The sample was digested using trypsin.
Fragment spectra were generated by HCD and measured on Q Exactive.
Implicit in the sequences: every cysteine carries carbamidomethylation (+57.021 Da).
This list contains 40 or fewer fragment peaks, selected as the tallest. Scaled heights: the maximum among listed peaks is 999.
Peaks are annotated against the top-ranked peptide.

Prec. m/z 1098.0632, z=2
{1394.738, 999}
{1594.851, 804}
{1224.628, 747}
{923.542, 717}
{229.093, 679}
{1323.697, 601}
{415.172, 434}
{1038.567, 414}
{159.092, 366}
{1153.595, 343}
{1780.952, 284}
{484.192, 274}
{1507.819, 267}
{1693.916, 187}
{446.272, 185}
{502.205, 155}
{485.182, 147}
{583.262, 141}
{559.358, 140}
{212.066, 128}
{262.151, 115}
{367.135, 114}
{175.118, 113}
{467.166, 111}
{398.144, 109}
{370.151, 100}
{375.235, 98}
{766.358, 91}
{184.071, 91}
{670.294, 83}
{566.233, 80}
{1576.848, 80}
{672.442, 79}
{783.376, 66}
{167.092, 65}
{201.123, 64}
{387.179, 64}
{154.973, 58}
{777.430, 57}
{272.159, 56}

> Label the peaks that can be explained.
immonium W 159.09
y1 175.12
internal SI 201.12
b2-17 212.07
b2 229.09
y2 262.15
internal SIA 272.16
internal DGGH 367.14
y3 375.24
a3 387.18
b3-17 398.14
b3 415.17
y4 446.27
b4-18 484.19
b4-17 485.18
b4 502.21
y5 559.36
b5-18 583.26
b6-18 670.29
y6 672.44
b7-18 783.38
y9 923.54
y10 1038.57
y11 1153.60
y12 1224.63
y13 1323.70
y14 1394.74
y15 1507.82
y16-18 1576.85
y16 1594.85
y17 1693.92
y18 1780.95

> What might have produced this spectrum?
  NNWSVSIAVADDGGHLLALSR	99%

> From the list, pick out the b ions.
b2, b3 and b4.

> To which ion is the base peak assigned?
That peak, m/z 1394.738, is y14: the last 14 residues (AVADDGGHLLALSR), charge 1+.

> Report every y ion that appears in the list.
y1, y2, y3, y4, y5, y6, y9, y10, y11, y12, y13, y14, y15, y16, y17 and y18.

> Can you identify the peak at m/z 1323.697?
m/z 1323.697 is due to y13, that is, the last 13 residues (VADDGGHLLALSR), charge 1+.